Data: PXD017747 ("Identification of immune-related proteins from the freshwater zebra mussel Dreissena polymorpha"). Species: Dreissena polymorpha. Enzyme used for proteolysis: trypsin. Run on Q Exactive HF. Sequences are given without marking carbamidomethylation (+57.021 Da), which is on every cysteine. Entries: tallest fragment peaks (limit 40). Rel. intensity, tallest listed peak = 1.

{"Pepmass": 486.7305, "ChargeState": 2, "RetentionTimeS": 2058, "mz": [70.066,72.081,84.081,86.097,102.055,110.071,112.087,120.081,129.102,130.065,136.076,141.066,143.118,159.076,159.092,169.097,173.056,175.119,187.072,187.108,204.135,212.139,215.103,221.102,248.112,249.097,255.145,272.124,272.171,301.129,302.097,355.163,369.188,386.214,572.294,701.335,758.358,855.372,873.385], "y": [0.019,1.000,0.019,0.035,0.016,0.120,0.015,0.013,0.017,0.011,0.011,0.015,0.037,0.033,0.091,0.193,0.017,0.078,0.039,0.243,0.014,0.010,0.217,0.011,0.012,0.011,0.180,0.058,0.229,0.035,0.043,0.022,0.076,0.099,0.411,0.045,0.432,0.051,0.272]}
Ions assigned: y(1) +R = 175.119; y(2) +P = 272.171; y(3) +N = 386.214; y(4) +W = 572.294; y(5) +E = 701.335; y(6) +G = 758.358; y(7) +D = 873.385; b(2) +VD = 215.103; b(3) +G = 272.124; y(2)-NH3 = 255.145; y(3)-NH3 = 369.188; y(7)-H2O = 855.372; a(2) = 187.108; internal GE-CO = 159.076; internal DG = 173.056; internal GE = 187.072; internal WN = 301.129; internal DGE = 302.097; Imm-P = 70.066; Imm-V = 72.081; Imm-E = 102.055; Imm-R-NH3 = 112.087; Imm-W = 159.092
Shortlist:
- VDGEWNPR (confidence 99%)
Molecular formula: C42H61N13O14
Calculated mass: 971.4461 Da
Mass error: +0.4 ppm
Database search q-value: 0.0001
Source protein: Sushi, von Willebrand factor type A, EGF and pentraxin domain-containing protein 1 (DPMN_153624, A0A9D4J685)
Residues: 126-133
Residues the ladder does not order: none